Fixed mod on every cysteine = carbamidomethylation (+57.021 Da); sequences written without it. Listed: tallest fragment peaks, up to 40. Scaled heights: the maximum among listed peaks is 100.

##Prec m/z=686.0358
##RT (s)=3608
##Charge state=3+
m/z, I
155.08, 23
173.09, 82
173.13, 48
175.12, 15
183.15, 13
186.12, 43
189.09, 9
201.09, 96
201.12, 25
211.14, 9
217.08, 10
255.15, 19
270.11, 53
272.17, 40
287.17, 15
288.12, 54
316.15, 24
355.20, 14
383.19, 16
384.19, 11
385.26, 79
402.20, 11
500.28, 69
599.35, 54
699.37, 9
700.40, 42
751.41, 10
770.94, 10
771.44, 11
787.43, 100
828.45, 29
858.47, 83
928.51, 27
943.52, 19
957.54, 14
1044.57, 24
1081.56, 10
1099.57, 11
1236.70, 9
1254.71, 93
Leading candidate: AESIDTGKPLSVASTVDIPR
Assignment confidence: confident
Not ruled out: none
Modifications: none
Mass error: +0.4 ppm
Matched intensity: 93%
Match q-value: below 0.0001
Protein match: 2-aminomuconic semialdehyde dehydrogenase (MXAN_0921, Q1DDU1)
Position in protein: 86-105
Taxon: Myxococcus xanthus
Neutral mass: 2055.086 Da
Assigned peaks: 175.12 = y1, 272.17 = y2, 385.26 = y3, 500.28 = y4, 599.35 = y5, 700.40 = y6, 787.43 = y7, 858.47 = y8, 957.54 = y9, 1044.57 = y10, 1254.71 = y12, 770.94 = y15^2, 828.45 = y16^2, 928.51 = y18^2, 201.09 = b2, 288.12 = b3, 1099.57 = b11, 255.15 = y2-NH3, 1236.70 = y12-H2O, 270.11 = b3-H2O, 383.19 = b4-H2O, 1081.56 = b11-H2O, 173.09 = a2, 173.13 = internal-SI-CO, 183.15 = internal-PL-CO, 186.12 = internal-GK, 189.09 = internal-ST, 201.12 = internal-SI, 211.14 = internal-PL, 217.08 = internal-ES, 287.17 = internal-TGK, 316.15 = internal-SID, 402.20 = internal-DTGK, 771.44 = y15^2 13C

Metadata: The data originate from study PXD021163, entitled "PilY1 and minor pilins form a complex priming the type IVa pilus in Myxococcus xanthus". Sampled organism(s): Myxococcus xanthus DK 1622. Conditions of this sample: strain: DK1622 derivative. The enzyme used for digestion was trypsin. Which instrument? Q Exactive.